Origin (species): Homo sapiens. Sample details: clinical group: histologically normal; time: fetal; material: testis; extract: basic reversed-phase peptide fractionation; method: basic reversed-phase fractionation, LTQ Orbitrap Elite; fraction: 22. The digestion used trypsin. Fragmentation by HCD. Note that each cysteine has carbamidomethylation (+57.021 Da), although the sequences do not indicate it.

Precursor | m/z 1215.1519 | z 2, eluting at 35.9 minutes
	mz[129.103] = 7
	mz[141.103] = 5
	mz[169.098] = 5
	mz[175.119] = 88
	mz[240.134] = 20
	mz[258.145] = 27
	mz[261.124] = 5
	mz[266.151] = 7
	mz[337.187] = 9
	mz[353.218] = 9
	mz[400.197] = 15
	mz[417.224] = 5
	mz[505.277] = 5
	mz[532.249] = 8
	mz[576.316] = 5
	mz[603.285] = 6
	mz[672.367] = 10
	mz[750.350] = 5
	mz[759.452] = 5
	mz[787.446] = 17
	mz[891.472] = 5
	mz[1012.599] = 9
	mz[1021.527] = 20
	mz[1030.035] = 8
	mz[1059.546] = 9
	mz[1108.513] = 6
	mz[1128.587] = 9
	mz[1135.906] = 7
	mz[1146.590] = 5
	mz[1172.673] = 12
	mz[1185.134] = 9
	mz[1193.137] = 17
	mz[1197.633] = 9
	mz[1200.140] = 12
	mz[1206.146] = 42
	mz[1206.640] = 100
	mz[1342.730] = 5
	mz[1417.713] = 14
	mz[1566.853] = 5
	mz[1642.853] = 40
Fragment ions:
175.12 → y1
532.25 → y5
603.29 → y6
750.35 → y7
1059.55 → y10
1146.59 → y11
1417.71 → y14
1642.85 → y16
1030.04 → y19²⁺
258.15 → b3
787.45 → b7
1012.60 → b9
1566.85 → b15
400.20 → y3-H2O
1128.59 → y11-H2O
891.47 → y17-NH3²⁺
1021.53 → y19-NH3²⁺
240.13 → b3-H2O
353.22 → b4-H2O
129.10 → a2
759.45 → a7
1206.15 → p-H2O²⁺
1206.64 → p-NH3²⁺
261.12 → internal-PY
417.22 → internal-PYR
Proposed peptide: GVTIPYRPKPSSSPVIFAGGQDR (confidence 0.99)
Modifications: none | Calculated monoisotopic mass: 2428.2863 Da | Precursor error: +1.2 ppm | Share of listed intensity explained: 80% | Backbone bonds with an ion: 11 of 22 | Species: Homo sapiens | Residues whose order the peaks leave open: G1-T3, P5-R7, P8-K9, P10-S12, P14-V15, G19-D22